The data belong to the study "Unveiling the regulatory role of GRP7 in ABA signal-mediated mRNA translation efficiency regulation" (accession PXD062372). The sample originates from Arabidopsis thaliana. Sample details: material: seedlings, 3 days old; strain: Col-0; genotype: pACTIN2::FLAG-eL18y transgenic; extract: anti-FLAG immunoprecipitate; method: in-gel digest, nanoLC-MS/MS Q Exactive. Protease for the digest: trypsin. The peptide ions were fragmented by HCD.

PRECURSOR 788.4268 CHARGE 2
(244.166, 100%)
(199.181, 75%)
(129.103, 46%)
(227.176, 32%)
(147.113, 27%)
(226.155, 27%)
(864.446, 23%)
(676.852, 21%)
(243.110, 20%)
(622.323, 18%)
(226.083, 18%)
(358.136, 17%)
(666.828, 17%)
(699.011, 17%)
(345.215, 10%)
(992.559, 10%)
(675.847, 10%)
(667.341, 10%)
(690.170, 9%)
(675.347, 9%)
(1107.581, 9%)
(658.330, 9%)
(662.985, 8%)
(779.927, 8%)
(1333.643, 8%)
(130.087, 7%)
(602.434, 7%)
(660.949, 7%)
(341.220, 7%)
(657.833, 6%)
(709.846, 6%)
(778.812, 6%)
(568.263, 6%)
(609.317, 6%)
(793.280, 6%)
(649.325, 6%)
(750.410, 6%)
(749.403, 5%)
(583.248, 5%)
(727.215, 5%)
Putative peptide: LINQDKNKYNTPK (confidence 99%)
PTMs: none
Chemical formula: C69H114N20O22
Precursor error: -1.7 ppm
Cleavages seen: 9 of 12
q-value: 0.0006
Precursor neutral mass: 1574.839 Da
Residues whose order the peaks leave open: K6-N7, Y9-N10
Annotation: 244.17: y2, 199.18: a2, 129.10: y1-18, 227.18: b2, 147.11: y1, 226.16: y2-18, 243.11: int(NQ), 622.32: y5, 358.14: int(NQD), 666.83: y11-17^2, 345.22: y3, 992.56: y8, 675.85: y11^2 M+1, 675.35: y11^2, 1107.58: y9, 130.09: y1-17, 341.22: b3, 609.32: y10-18^2, 750.41: y6